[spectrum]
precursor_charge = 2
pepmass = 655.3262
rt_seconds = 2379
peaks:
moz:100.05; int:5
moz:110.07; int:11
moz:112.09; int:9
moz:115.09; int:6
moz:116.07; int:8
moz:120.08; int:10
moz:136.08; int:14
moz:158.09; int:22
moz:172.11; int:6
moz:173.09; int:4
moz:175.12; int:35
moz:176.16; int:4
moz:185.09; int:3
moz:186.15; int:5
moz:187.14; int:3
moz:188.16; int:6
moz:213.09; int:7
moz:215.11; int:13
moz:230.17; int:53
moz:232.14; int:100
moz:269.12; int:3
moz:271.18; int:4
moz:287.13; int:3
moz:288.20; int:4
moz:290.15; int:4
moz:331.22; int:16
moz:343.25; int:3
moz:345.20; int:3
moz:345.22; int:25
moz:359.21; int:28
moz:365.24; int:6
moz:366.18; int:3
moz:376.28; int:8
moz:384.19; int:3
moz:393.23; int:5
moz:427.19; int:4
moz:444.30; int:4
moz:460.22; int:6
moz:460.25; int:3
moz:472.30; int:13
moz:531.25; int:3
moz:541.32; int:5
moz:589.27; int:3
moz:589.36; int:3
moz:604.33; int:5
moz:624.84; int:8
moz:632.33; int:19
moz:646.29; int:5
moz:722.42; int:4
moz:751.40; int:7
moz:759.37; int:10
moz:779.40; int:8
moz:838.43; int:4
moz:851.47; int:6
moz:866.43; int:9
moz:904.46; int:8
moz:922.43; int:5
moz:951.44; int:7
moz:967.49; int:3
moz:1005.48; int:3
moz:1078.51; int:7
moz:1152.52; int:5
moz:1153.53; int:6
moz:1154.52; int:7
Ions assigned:
175.12: y1+
232.14: y2+
531.25: y5+
951.44: y8+
359.21: b1+
472.30: b2+
632.33: b3+
779.40: b4+
866.43: b5+
1078.51: b7+
158.09: y1-NH3+
215.11: y2-NH3+
427.19: y4-NH3+
331.22: a1+
444.30: a2+
604.33: a3+
751.40: a4+
838.43: a5+
185.09: int SP
213.09: int PD
112.09: R-NH3 immonium
120.08: F immonium
230.17: cleaved tag
ID: [TMT6plex]-ELC[Carbamidomethyl]FSPDGR
Posterior probability: 0.99
Other contenders: nothing close
Modifications: a TMT 6/10/11-plex tag on the N-terminus and carbamidomethylation on C3; Intensity explained: 62%; Cleavages seen: 7 of 8; From protein: DDB1- and CUL4-associated factor 10 (Dcaf10, A2AKB9); Location: 484-492

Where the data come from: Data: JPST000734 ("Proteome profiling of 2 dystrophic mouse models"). The sample was prepared from Mus musculus. Recorded for this sample: strain: C57BL/6 background; material: tibialis anterior muscle; health: mixed: healthy and Duchenne muscular dystrophy models; multiplexed genotypes: wild type, mdx, mdx52 (3 mice each); fraction: IEF fraction 28. Enzymatic digestion was performed using trypsin. Peptides were fragmented with HCD and the spectra were recorded on Q Exactive.